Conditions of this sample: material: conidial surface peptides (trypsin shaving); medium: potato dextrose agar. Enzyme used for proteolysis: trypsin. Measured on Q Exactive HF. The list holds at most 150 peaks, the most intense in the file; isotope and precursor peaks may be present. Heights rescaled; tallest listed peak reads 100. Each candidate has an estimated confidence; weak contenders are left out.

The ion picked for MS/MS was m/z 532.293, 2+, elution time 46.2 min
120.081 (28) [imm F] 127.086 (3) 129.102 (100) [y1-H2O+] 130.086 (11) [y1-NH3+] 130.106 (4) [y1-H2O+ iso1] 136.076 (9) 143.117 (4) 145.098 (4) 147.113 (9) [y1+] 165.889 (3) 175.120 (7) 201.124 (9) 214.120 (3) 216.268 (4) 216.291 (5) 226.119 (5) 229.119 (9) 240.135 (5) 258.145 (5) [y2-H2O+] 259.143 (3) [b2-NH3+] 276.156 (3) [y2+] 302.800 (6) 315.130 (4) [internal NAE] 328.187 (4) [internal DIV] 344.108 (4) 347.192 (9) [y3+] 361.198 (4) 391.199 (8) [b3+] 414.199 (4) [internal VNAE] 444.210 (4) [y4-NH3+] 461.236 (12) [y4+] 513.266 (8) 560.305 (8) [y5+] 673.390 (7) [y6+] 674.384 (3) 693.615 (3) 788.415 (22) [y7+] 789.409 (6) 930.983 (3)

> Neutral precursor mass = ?
1062.571 Da, the result of (m/z minus 1.00728) times 2.

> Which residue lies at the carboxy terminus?
Residue: lysine (K).

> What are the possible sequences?
FKDIVNAEK (near certain)

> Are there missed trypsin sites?
1 in total, after K2.

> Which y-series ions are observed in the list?
y1, y2, y3, y4, y5, y6 and y7.

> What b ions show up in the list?
b3.